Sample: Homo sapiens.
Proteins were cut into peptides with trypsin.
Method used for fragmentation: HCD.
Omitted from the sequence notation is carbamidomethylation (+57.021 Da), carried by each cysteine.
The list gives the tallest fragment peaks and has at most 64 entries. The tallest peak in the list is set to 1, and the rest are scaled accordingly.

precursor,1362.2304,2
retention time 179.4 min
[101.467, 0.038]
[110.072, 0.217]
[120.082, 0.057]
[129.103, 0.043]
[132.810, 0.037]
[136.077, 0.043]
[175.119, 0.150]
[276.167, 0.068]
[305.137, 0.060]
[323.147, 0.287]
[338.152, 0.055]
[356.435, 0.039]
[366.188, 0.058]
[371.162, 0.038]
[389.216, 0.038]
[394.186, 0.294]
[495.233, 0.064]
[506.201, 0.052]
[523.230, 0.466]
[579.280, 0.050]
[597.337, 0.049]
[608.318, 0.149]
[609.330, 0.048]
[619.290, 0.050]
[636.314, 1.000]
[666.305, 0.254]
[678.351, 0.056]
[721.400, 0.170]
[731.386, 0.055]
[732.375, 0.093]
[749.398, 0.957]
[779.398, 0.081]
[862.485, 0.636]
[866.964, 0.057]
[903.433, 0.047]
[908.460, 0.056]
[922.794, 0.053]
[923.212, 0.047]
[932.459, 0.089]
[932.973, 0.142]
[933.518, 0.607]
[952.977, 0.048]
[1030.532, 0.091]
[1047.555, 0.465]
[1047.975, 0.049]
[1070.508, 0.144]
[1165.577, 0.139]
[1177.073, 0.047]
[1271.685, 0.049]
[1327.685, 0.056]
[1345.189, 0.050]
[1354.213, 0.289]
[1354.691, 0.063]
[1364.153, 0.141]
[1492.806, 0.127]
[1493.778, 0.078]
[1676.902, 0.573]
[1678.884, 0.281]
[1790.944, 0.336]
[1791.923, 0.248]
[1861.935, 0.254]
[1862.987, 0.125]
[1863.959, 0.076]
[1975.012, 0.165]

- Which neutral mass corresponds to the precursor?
  The value is 2722.446 Da, the product of (m/z − 1.00728) and 2.

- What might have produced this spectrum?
  ANHAELILANPSPVLIYQISSSETR
Confidence: very high
Next best: none in contention

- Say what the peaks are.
  y1 +R: 175.119
y2 +T: 276.167
y5 +SSE: 579.280
y6 +S: 666.305
y7 +I: 779.398
y9 +YQ: 1070.508
y13: 1492.806
y15 +PS: 1676.902
y16 +N: 1790.944
y17 +A: 1861.935
y18 +L: 1975.012
b3 +ANH: 323.147
b4 +A: 394.186
b5 +E: 523.230
b6 +L: 636.314
b7 +I: 749.398
b8 +L: 862.485
b9 +A: 933.518
b10 +N: 1047.555
y10-H2O: 1165.577
b3-H2O: 305.137
b5-NH3: 506.201
b6-NH3: 619.290
b7-H2O: 731.386
b7-NH3: 732.375
b10-NH3: 1030.532
a4: 366.188
a5: 495.233
a6: 608.318
a7: 721.400
imm H: 110.072
imm Y: 136.077

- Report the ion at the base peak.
  The signal at m/z 636.314 is annotated b6: the first 6 residues (ANHAEL), charge 1+.

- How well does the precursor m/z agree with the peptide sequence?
  Calculated m/z 1362.2218 implies an error of +6.3 ppm.